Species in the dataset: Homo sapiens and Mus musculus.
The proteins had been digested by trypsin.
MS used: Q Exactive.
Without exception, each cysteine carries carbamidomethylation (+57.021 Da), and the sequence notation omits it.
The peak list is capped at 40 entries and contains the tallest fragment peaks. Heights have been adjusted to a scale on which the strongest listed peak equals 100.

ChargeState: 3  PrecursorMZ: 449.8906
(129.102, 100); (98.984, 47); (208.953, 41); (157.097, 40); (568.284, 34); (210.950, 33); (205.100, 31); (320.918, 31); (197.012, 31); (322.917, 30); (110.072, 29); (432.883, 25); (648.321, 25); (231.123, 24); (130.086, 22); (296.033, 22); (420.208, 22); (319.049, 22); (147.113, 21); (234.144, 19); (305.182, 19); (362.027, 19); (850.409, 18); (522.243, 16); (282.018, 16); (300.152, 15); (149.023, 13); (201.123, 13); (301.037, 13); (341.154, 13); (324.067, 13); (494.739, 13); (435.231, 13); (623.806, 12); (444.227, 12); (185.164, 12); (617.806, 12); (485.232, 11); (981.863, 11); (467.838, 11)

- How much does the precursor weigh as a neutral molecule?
  1346.650 Da, from (m/z − 1.00728) × 3.

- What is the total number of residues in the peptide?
  The peptide has 12 residues.

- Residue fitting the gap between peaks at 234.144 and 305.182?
  The gap comes to 71.038. The residue that fits is alanine (A), residue mass 71.037.

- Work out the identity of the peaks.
  y1-H2O: 129.102
a2: 205.100
immonium H: 110.072
y6: 648.321
y1-NH3: 130.086
y4: 420.208
y1: 147.113
y2: 234.144
y3: 305.182
y8: 850.409
b9^2: 522.243
b5^2: 300.152
y11^2: 623.806
y9-H2O^2: 485.232

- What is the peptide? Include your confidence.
  TMKHTTDLDASK
Confidence: almost certain

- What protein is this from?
  Creatine kinase U-type, mitochondrial (CKMT1A, P12532, Homo sapiens), residues 137 to 148; it is shared, with other genes numbering 1.

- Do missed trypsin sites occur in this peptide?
  The enzyme failed to cut after K3, giving a count of 1.

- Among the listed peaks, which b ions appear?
  b5 and b9.

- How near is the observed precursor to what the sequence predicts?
  With a calculated m/z of 449.8906, the error comes to 0.0 ppm.